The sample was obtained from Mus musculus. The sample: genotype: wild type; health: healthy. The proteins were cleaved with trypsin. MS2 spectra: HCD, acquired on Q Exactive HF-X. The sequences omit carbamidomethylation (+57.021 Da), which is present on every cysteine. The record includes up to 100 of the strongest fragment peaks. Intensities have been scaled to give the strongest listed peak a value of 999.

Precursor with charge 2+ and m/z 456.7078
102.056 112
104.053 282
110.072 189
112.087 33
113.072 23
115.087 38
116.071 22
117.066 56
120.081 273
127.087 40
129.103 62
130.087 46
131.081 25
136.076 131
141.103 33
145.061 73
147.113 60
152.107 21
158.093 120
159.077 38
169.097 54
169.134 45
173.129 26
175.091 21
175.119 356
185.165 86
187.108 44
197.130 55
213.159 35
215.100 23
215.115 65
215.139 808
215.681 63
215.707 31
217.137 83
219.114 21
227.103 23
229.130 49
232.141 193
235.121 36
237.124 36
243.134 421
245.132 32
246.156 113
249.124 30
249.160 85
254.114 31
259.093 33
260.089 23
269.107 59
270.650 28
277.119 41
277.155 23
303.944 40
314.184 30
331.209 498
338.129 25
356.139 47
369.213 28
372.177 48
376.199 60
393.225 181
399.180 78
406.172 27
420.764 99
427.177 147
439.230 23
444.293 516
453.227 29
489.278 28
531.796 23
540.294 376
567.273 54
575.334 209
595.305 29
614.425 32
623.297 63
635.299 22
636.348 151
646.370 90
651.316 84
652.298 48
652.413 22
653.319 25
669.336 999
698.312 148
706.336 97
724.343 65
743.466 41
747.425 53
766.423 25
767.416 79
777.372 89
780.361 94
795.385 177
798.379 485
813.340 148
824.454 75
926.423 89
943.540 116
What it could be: {"VDMNFMR": "90%"}
PTMs: none; Precursor mass error: +1.9 ppm; Matched intensity: 14%; Protein match: Sodium bicarbonate cotransporter 3 (Slc4a7, Q8BTY2); Residues: 282-288; Protein's organism: Mus musculus; Stretches of unproven order: F5-M6
Fragment assignments:
175.119: y1
104.053: M immonium
120.081: F immonium
698.312: y5
813.340: y6
158.093: y1-NH3
567.273: y4
187.108: a2
112.087: R-NH3 immonium
453.227: y3
215.100: b2
Likely interfering peptide: ASMHPVTAMLVGR, 3+, precursor 457.24. Ions: b2 159.077, y2 232.141, y3 331.209, b4 427.177, y4 444.293, y5 575.334, b6 623.297, y6 646.370, b7 724.343, b8 795.385, b9 926.423, y9 943.540